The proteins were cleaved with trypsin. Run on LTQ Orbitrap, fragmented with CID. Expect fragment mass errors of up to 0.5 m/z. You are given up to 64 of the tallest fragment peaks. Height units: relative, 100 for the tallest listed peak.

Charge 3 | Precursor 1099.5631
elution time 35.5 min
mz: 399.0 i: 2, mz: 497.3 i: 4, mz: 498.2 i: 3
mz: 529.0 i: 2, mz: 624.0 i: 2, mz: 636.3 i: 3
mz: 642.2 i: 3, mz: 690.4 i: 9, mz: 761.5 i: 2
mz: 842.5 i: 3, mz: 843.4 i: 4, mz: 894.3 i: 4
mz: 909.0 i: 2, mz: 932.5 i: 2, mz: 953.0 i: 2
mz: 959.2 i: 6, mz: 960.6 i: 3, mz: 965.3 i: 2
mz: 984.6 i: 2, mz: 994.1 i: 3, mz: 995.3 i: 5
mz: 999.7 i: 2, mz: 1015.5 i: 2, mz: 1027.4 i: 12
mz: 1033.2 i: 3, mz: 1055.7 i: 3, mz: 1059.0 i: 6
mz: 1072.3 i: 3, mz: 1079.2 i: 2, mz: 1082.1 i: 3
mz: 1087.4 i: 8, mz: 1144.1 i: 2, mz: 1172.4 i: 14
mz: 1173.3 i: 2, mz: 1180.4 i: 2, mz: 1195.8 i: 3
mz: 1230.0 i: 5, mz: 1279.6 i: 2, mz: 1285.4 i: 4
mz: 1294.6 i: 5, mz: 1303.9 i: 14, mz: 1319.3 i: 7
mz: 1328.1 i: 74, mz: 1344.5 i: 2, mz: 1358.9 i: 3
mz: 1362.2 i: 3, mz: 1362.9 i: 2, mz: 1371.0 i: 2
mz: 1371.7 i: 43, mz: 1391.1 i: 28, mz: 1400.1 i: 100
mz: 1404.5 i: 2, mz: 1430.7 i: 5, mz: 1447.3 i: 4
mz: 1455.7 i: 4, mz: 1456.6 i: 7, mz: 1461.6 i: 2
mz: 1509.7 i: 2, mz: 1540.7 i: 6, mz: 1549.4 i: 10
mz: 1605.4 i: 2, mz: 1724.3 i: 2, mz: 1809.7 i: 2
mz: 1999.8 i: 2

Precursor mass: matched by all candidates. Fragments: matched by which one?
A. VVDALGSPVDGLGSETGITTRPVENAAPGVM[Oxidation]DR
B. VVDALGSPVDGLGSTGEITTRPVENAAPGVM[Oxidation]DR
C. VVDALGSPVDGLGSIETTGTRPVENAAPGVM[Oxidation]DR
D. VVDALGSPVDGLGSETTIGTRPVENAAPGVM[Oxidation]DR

C
Matched b and y ions stand at 21 for A, 22 for B, 25 for C and 21 for D.

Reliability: 99%
Identified fragments:
1400.1,y28++
1328.1,y26++
1371.7,y27++
1391.1,y28-H2O++
1303.9,b27++
1172.4,y23++
1549.4,y31++
690.4,y6+
1087.4,y21++
1319.3,y26-H2O++
1059.0,y20++
959.2,y18++
995.3,y30+++
1430.7,b30++
1230.0,y24++
894.3,y17++
642.2,b7+
636.3,y12++
761.5,y7+
1180.4,b13+
1509.7,b16+